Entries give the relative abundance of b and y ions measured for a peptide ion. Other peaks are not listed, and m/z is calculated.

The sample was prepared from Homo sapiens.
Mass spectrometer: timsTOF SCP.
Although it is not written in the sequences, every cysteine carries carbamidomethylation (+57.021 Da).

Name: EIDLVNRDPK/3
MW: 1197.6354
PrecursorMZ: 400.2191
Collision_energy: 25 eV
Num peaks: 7
244.166 100 y2
358.161 39 b3
421.248 72 y7^2
478.762 60 y8^2
515.294 35 y4
629.337 60 y5
728.405 50 y6

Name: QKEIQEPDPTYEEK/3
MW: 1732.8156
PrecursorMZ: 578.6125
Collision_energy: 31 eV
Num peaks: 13
383.685 85 y6^2
386.203 67 b3
405.198 46 y3
489.724 51 y8^2
499.287 54 b4
554.246 68 y9^2
568.261 47 y4
627.346 44 b5
669.309 56 y5
756.389 100 b6
766.362 88 y6
881.389 48 y7
978.441 97 y8

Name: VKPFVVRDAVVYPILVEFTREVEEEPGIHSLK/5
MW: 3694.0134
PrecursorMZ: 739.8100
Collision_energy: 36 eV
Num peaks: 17
228.171 70 b2
376.227 86 y7^2
484.288 62 y4
506.801 34 b9^2
556.335 39 b10^2
605.869 75 b11^2
654.393 37 y6
687.401 48 b12^2
735.927 100 b13^2
751.446 50 y7
761.897 54 y13^2
792.469 55 b14^2
885.955 43 y15^2
950.476 92 y16^2
1000.010 61 y17^2
1009.531 39 y9
1056.552 28 y18^2

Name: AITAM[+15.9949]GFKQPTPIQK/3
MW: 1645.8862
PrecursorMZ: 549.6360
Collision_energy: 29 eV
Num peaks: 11
342.208 90 y6^2
388.255 71 y3
485.308 61 y4
645.847 17 y11^2
681.366 38 y12^2
683.409 85 y6
708.339 51 b7
731.890 100 y13^2
788.432 73 y14^2
836.433 51 b8
1143.652 40 y10

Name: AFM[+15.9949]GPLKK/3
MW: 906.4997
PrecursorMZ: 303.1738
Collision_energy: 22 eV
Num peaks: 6
219.113 71 b2
275.208 72 y2
388.292 100 y3
423.170 78 b4
485.345 86 y4
542.366 53 y5

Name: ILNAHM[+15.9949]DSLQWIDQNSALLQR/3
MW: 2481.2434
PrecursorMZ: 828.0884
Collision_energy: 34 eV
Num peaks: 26
303.178 82 y2
416.262 67 y3
506.250 71 b9^2
529.346 73 y4
549.314 7 b5
570.279 74 b10^2
600.383 32 y5
663.319 71 b11^2
672.357 78 y11^2
687.415 68 y6
719.861 58 b12^2
736.386 53 y12^2
792.928 44 y13^2
801.458 100 y7
836.444 77 y14^2
841.404 46 b14^2
898.409 28 b8
898.425 96 b15^2
929.516 32 y8
941.941 70 b16^2
977.460 87 b17^2
1011.493 65 b9
1044.543 76 y9
1139.551 41 b10
1157.627 50 y10
1325.631 42 b11

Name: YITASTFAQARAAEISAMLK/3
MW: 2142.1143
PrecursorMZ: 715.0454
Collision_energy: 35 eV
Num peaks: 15
260.197 62 y2
277.155 100 b2
378.202 59 b3
467.257 15 y9^2
536.271 42 b5
549.307 79 y5
662.391 68 y6
676.852 6 b13^2
680.374 66 y13^2
753.909 74 y14^2
804.432 61 y15^2
847.948 64 y16^2
883.467 45 y17^2
933.991 27 y18^2
983.483 16 b9